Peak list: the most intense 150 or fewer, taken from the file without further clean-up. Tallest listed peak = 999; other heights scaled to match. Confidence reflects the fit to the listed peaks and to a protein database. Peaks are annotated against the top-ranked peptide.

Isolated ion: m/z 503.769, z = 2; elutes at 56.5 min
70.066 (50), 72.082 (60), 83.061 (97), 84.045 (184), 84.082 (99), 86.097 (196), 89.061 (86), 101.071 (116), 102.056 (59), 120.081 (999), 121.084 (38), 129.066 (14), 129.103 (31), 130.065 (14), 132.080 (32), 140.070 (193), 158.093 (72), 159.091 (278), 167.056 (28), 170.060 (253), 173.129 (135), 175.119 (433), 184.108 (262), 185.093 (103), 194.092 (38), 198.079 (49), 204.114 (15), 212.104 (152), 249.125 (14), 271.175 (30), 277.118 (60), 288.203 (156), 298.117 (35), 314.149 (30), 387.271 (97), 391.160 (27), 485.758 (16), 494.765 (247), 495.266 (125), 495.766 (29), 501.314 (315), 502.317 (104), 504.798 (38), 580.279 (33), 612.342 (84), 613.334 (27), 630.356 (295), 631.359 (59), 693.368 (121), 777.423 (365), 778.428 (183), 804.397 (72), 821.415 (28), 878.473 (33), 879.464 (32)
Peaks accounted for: 72.082 is V immonium, 84.045 is E-H2O immonium, 86.097 is L/I immonium, 101.071 is a1, 102.056 is E immonium, 120.081 is F immonium, 121.084 is F immonium iso1, 158.093 is y1-NH3, 175.119 is y1, 212.104 is b2-H2O, 249.125 is int. TF, 271.175 is y2-NH3, 277.118 is int. FE, 288.203 is y2, 387.271 is y3, 391.160 is int. FEN, 494.765 is p-H2O++, 495.266 is p-H2O++ iso1, 495.766 is p-H2O++ iso2, 501.314 is y4, 502.317 is y4 iso1, 612.342 is y5-H2O, 613.334 is y5-NH3, 630.356 is y5, 631.359 is y5 iso1, 777.423 is y6, 778.428 is y6 iso1, 878.473 is y7
What it could be:
  QTFENVLR (confidence 99%)
Modifications: none; Monoisotopic mass: 1005.5243 Da; Explained intensity: 68%; Backbone bonds with an ion: 7 of 7; Measured neutral mass: 1005.523 Da

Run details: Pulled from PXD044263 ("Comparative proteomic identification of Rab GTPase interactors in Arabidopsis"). The origin of the sample is Arabidopsis thaliana. Recorded for this sample: strain: Col-0; material: roots; treatment: naphthyl acetic acid; dose: 5 µM; time: 3 days after treatment (17 days growth); medium: 0.3x Murashige and Skoog, 1% sucrose, liquid; extract: anti-GFP co-immunoprecipitation of crosslinked microsomes. Cleavage enzyme: trypsin. The instrument in this experiment was Q Exactive.